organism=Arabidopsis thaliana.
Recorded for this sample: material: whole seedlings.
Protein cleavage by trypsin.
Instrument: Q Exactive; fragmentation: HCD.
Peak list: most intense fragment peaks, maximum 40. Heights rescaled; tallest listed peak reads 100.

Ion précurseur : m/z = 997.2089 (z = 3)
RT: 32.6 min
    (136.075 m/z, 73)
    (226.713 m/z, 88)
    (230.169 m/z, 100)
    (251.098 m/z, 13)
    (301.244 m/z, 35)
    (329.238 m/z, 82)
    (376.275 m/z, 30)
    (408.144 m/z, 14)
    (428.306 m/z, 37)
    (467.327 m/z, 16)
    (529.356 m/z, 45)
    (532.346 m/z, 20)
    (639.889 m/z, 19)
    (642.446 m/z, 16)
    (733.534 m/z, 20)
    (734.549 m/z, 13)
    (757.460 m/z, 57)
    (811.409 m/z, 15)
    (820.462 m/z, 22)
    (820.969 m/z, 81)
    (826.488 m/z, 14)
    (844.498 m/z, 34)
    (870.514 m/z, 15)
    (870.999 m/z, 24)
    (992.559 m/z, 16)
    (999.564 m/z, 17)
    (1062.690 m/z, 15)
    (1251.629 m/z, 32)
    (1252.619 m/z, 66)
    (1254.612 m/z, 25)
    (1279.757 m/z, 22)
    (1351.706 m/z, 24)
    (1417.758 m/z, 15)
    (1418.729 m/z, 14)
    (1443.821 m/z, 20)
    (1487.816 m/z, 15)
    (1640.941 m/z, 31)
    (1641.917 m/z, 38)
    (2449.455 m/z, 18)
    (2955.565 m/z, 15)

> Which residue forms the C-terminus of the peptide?
K, lysine.

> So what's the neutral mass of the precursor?
Applying (m/z − 1.00728) × 3 yields 2988.605 Da.

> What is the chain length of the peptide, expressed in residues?
A total of 20 residues.

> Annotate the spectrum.
376.275 y1; 733.534 y2; 467.327 y4^2; 1062.690 y5; 639.889 y7^2; 820.462 y10^2; 329.238 b1; 428.306 b2; 529.356 b3; 642.446 b4; 757.460 b5; 844.498 b6; 1251.629 b9; 826.488 b6-18; 301.244 a1; 251.098 SY internal; 408.144 YED internal; 136.075 imm(Y); 230.169 whole tag; 734.549 y2 iso1

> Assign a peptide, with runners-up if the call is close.
[+229.1629]-VVTIDSYEDVPTYSEESLK[+229.1629]K[+229.1629]
Conf.: 99%

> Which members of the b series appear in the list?
b1, b2, b3, b4, b5, b6 and b9.

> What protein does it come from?
Cysteine proteinase RD21A (RD21A, P43297), residues 242 to 261; it is shared, with other genes numbering 2.